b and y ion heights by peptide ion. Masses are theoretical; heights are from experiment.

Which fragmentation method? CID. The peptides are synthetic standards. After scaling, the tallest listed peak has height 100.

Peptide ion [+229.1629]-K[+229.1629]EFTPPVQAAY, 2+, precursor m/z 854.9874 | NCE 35
* mz 452.2140; h 1; id y4
* mz 531.3234; h 2; id b5^2
* mz 579.8498; h 3; id b6^2
* mz 587.4281; h 3; id b1
* mz 629.3840; h 11; id b7^2
* mz 648.3351; h 1; id y6
* mz 693.4133; h 37; id b8^2
* mz 716.4707; h 4; id b2
* mz 728.9318; h 100; id b9^2
* mz 745.3879; h 35; id y7
* mz 764.4504; h 96; id b10^2
* mz 863.5391; h 4; id b3
* mz 964.5868; h 43; id b4
* mz 1257.7607; h 9; id b7
* mz 1385.8193; h 1; id b8

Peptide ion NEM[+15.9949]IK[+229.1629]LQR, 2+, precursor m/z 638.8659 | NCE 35
* mz 244.0928; h 12; id b2
* mz 303.1775; h 11; id y2
* mz 387.2634; h 12; id y4^2
* mz 391.1282; h 18; id b3
* mz 416.2616; h 15; id y3
* mz 431.2387; h 10; id b5^2
* mz 443.8054; h 10; id y5^2
* mz 487.7808; h 8; id b6^2
* mz 504.2122; h 12; id b4
* mz 517.3231; h 100; id y6^2
* mz 551.8101; h 24; id b7^2
* mz 581.8444; h 44; id y7^2
* mz 773.5195; h 17; id y4
* mz 861.4702; h 21; id b5
* mz 886.6036; h 14; id y5
* mz 974.5542; h 17; id b6
* mz 1033.6389; h 6; id y6
* mz 1102.6128; h 29; id b7

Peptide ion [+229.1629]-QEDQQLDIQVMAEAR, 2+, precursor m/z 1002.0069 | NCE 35
* mz 358.2288; h 9; id b1
* mz 375.1987; h 2; id y3
* mz 446.2358; h 2; id y4
* mz 459.2473; h 5; id y8^2
* mz 487.2714; h 14; id b2
* mz 573.3028; h 2; id y10^2
* mz 577.2762; h 12; id y5
* mz 602.2983; h 79; id b3
* mz 676.3447; h 7; id y6
* mz 730.3569; h 12; id b4
* mz 804.4033; h 14; id y7
* mz 858.4155; h 23; id b5
* mz 917.4873; h 100; id y8
* mz 971.4995; h 34; id b6
* mz 1032.5143; h 18; id y9
* mz 1086.5265; h 95; id b7
* mz 1145.5983; h 18; id y10
* mz 1199.6106; h 18; id b8
* mz 1273.6569; h 11; id y11
* mz 1327.6691; h 16; id b9
* mz 1401.7155; h 48; id y12
* mz 1426.7375; h 12; id b10
* mz 1516.7424; h 14; id y13
* mz 1557.7781; h 7; id b11
* mz 1628.8152; h 7; id b12
* mz 1645.7850; h 11; id y14
* mz 1757.8578; h 12; id b13
* mz 1828.8949; h 7; id b14

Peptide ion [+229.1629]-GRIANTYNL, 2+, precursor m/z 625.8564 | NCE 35
* mz 246.1448; h 2; id y2
* mz 371.2321; h 3; id b5^2
* mz 421.7559; h 3; id b6^2
* mz 443.2928; h 2; id b2
* mz 503.2876; h 15; id b7^2
* mz 510.2558; h 1; id y4
* mz 556.3768; h 1; id b3
* mz 560.3090; h 100; id b8^2
* mz 741.4569; h 2; id b5
* mz 842.5046; h 2; id b6
* mz 1005.5679; h 6; id b7
* mz 1119.6108; h 2; id b8

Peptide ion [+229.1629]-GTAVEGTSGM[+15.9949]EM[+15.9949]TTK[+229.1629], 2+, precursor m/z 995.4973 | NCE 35
* mz 459.2765; h 12; id b3
* mz 558.3448; h 25; id b4
* mz 687.3875; h 38; id b5
* mz 932.4886; h 100; id b8
* mz 1303.6072; h 12; id y10

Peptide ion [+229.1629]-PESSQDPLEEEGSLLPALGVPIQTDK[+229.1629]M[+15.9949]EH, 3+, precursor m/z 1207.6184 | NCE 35
* mz 456.2656; h 1; id b2
* mz 567.2766; h 3; id y7^2
* mz 672.3450; h 35; id y9^2
* mz 721.8792; h 3; id y10^2
* mz 750.3899; h 9; id y11^2
* mz 789.4127; h 10; id y4
* mz 806.9319; h 5; id y12^2
* mz 890.9769; h 43; id y14^2
* mz 904.4396; h 3; id y5
* mz 947.5189; h 7; id y15^2
* mz 1004.0610; h 8; id y16^2
* mz 1005.4872; h 8; id y6
* mz 1047.5769; h 1; id y17^2
* mz 1076.0876; h 6; id y18^2
* mz 1133.5459; h 6; id y7
* mz 1140.6090; h 4; id y19^2
* mz 1212.5946; h 11; id b9
* mz 1246.6299; h 1; id y8
* mz 1326.1936; h 4; id y22^2
* mz 1341.6372; h 17; id b10
* mz 1343.6826; h 100; id y9
* mz 1442.7511; h 5; id y10
* mz 1470.6798; h 8; id b11
* mz 1499.7726; h 25; id y11
* mz 1527.7012; h 5; id b12
* mz 1595.3502; h 2; id b26^2
* mz 1612.8566; h 5; id y12
* mz 1614.7333; h 4; id b13
* mz 1683.8937; h 2; id y13
* mz 1727.8173; h 12; id b14
* mz 1733.3892; h 3; id b28^2
* mz 1780.9465; h 41; id y14
* mz 1840.9014; h 41; id b15
* mz 1894.0305; h 3; id y15

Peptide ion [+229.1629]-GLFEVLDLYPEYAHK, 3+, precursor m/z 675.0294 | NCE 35
* mz 284.1717; h 3; id y2
* mz 287.1917; h 1; id b1
* mz 324.1610; h 1; id y5^2
* mz 355.2088; h 3; id y3
* mz 372.6874; h 15; id y6^2
* mz 400.2757; h 4; id b2
* mz 454.2191; h 12; id y7^2
* mz 510.7611; h 11; id y8^2
* mz 518.2722; h 10; id y4
* mz 547.3442; h 13; id b3
* mz 568.2745; h 9; id y9^2
* mz 624.8166; h 6; id y10^2
* mz 647.3148; h 47; id y5
* mz 738.8721; h 2; id y12^2
* mz 744.3675; h 100; id y6
* mz 775.4551; h 38; id b5
* mz 812.4063; h 4; id y13^2
* mz 888.5392; h 11; id b6
* mz 907.4308; h 30; id y7
* mz 938.9878; h 18; id b14^2
* mz 1003.5662; h 42; id b7
* mz 1020.5149; h 7; id y8
* mz 1116.6503; h 20; id b8
* mz 1135.5419; h 9; id y9
* mz 1248.6259; h 2; id y10
* mz 1279.7135; h 6; id b9

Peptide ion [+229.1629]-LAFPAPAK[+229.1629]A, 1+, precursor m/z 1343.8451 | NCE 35
* mz 414.2914; h 9; id b2
* mz 447.3128; h 7; id y2
* mz 518.3500; h 3; id y3
* mz 561.3598; h 25; id b3
* mz 615.4027; h 80; id y4
* mz 658.4125; h 5; id b4
* mz 686.4398; h 6; id y5
* mz 729.4497; h 27; id b5
* mz 783.4926; h 100; id y6
* mz 897.5396; h 7; id b7
* mz 930.5610; h 28; id y7
* mz 1001.5981; h 21; id y8
* mz 1254.7975; h 14; id b8

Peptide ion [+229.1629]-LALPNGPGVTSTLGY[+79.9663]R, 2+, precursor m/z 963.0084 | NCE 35
* mz 343.2543; h 15; id b1
* mz 414.2914; h 33; id b2
* mz 418.1486; h 1; id y2
* mz 475.1701; h 4; id y3
* mz 488.7286; h 3; id y8^2
* mz 527.3754; h 45; id b3
* mz 588.2542; h 4; id y4
* mz 624.4282; h 2; id b4
* mz 689.3018; h 3; id y5
* mz 699.8243; h 5; id y13^2
* mz 738.4711; h 12; id b5
* mz 756.3663; h 2; id y14^2
* mz 776.3339; h 8; id y6
* mz 791.8849; h 3; id y15^2
* mz 795.4926; h 3; id b6
* mz 877.3815; h 14; id y7
* mz 892.5453; h 10; id b7
* mz 949.5668; h 4; id b8
* mz 976.4500; h 3; id y8
* mz 1033.4714; h 24; id y9
* mz 1048.6353; h 5; id b9
* mz 1130.5242; h 9; id y10
* mz 1149.6830; h 3; id b10
* mz 1187.5457; h 100; id y11
* mz 1236.7150; h 2; id b11
* mz 1301.5885; h 9; id y12
* mz 1337.7626; h 2; id b12
* mz 1398.6414; h 21; id y13
* mz 1450.8467; h 2; id b13
* mz 1511.7253; h 3; id y14
* mz 1582.7625; h 6; id y15
* mz 1750.8978; h 2; id b15